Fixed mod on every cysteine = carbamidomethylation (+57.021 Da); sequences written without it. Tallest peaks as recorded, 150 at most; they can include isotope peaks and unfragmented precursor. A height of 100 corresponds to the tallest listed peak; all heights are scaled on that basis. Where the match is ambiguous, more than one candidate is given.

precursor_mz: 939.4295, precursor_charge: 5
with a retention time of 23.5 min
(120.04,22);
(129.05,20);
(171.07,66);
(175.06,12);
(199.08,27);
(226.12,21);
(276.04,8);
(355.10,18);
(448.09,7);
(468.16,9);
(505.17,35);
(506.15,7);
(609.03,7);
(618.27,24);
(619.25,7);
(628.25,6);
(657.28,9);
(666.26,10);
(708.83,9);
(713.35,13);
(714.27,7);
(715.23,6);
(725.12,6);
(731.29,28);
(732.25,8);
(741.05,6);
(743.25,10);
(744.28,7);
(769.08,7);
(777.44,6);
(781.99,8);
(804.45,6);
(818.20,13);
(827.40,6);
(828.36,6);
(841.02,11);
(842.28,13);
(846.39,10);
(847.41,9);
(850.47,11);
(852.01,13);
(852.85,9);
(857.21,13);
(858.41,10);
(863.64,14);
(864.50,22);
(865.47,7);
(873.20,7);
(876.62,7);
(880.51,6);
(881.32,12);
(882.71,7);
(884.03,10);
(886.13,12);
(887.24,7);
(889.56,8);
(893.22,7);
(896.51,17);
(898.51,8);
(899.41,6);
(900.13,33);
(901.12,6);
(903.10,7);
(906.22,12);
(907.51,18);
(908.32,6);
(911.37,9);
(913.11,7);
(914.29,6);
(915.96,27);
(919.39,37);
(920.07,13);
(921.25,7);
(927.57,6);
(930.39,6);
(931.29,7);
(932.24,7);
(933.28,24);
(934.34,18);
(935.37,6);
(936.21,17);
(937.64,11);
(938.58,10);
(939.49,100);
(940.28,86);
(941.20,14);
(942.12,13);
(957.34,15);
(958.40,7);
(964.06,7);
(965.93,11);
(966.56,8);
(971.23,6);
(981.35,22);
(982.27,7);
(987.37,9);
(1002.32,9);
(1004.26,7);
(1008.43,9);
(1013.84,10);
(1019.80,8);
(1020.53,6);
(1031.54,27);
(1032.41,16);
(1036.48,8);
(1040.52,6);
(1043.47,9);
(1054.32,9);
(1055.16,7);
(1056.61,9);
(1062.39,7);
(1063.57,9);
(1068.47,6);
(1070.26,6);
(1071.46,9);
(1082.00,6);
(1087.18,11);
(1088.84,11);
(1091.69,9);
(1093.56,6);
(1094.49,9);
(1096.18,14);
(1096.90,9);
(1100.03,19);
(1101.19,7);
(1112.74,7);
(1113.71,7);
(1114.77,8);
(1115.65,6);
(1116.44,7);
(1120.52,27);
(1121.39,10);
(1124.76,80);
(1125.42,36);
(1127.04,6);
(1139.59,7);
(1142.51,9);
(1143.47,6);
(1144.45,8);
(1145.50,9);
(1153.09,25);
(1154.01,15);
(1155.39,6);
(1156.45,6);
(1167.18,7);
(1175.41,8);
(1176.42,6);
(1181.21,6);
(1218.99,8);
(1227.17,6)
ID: TPPQELCDVDIKEEENNETFNETFNHHHLNQSDILGSGER
How sure: 0.99
Calculated monoisotopic mass: 4692.1059 Da
Intensity explained: 20%
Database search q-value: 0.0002
Observed mass: 4692.111 Da
Residues the ladder does not order: T1-P2, P3-L6, C7-V9, I11-F20, N21-E22, T23-Q31, S37-E39
Identified fragments: 120.04 F immonium; 171.07 a2; 175.06 y1; 199.08 b2; 448.09 y4; 505.17 y5; 506.15 y5 M+1; 618.27 y6; 619.25 y6 M+1; 666.26 b6; 713.35 y7-H2O or y13²⁺; 731.29 y7; 732.25 y7 M+1; 846.39 y8; 933.28 y9; 934.34 y9 M+1; 1031.54 y18²⁺; 1040.52 b9; 1043.47 y10-H2O; 1153.09 y20²⁺; 1155.39 b10

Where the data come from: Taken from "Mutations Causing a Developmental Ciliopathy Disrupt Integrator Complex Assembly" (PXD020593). Organisms in this study: Drosophila melanogaster and Homo sapiens. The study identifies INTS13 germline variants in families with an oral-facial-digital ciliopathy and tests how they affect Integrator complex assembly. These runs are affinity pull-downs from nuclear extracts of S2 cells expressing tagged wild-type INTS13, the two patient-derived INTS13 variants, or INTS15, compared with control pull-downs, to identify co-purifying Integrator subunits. The protein sample was treated with trypsin for digestion. Spectra from Orbitrap Fusion. Fragment tolerance: 0.5 m/z.